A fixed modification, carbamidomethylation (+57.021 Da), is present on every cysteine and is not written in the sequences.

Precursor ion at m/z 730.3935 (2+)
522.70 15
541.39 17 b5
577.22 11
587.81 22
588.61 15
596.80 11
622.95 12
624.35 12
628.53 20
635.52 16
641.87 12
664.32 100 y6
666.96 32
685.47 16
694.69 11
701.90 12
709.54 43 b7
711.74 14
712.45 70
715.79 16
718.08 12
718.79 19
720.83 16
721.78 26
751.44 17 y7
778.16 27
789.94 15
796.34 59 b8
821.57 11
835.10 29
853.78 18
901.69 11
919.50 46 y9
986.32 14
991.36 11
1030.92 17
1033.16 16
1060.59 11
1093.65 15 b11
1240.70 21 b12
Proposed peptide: LLTVNPASPVTFSN
Certainty: good, 90%
Not ruled out: none
PTMs: none; Chemical formula: C66H106N16O21; Calculated monoisotopic mass: 1458.7718 Da; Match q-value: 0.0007; Termini: one end was not made by the enzyme; Residues whose order the peaks leave open: L1-N5, P6-A7, P9-T11, S13-N14

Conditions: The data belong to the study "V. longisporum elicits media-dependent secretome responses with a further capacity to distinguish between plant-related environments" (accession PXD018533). This sample is of Verticillium longisporum origin. The sample: strain: Vl43; material: culture supernatant (exoproteome); medium: simulated xylem medium; time: 4 days in test medium after 4 days pre-culture. The digesting enzyme was trypsin. Mass spectrometer: LTQ Orbitrap Velos. Fragmentation method: CID. Low-resolution MS/MS; allow 0.5 m/z on fragment masses.